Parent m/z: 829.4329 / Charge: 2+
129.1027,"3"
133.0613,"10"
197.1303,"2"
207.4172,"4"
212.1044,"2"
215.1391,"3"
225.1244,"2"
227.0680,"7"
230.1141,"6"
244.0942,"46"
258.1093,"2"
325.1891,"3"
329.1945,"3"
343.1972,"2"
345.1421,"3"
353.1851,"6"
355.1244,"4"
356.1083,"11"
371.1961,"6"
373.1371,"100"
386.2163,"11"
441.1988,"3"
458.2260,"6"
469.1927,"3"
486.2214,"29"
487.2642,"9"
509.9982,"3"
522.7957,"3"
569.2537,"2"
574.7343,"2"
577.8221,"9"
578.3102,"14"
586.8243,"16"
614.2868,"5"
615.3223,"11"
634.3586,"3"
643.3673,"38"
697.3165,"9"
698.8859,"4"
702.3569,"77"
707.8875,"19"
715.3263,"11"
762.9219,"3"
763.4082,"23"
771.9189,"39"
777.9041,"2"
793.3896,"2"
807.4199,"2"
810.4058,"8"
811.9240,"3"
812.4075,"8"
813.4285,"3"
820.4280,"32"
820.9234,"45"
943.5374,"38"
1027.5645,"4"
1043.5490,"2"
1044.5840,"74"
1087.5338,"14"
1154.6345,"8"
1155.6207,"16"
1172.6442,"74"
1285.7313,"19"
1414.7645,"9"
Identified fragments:
y3: 329.19
y4: 386.22
y5: 487.26
y6: 615.32
y7: 702.36
y9: 943.54
y10: 1044.58
y10++: 522.80
y11: 1172.64
y11++: 586.82
y12: 1285.73
y12++: 643.37
y13: 1414.76
y13++: 707.89
y14++: 771.92
b2: 244.09
b3: 373.14
b4: 486.22
b5: 614.29
b6: 715.33
b9: 1043.55
y8-NH3: 813.43
y10-NH3: 1027.56
y11-H2O: 1154.63
y11-NH3: 1155.62
y11-H2O++: 577.82
y11-NH3++: 578.31
y12-H2O++: 634.36
y13-H2O++: 698.89
y14-NH3++: 763.41
b2-NH3: 227.07
b3-H2O: 355.12
b3-NH3: 356.11
b4-NH3: 469.19
b6-H2O: 697.32
b7-H2O: 810.41
a3: 345.14
a4: 458.23
parent-H2O++: 820.43
parent-NH3++: 820.92
int TL-H2O: 197.13
int GGP: 212.10
int TL: 215.14
int QT: 230.11
int QE: 258.11
int IQT-H2O: 325.19
int IQT: 343.20
int QEI-H2O: 353.19
int QEI: 371.20
Possible peptides:
1. DQEIQTLKSQTGGPR 0.99
Matched intensity: 93%
Bond coverage: 11 of 14
Stretches of unproven order: L7-K8, G13-R15

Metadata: Species of origin: Homo sapiens. Protease for the digest: trypsin. Precursor fragmentation: HCD.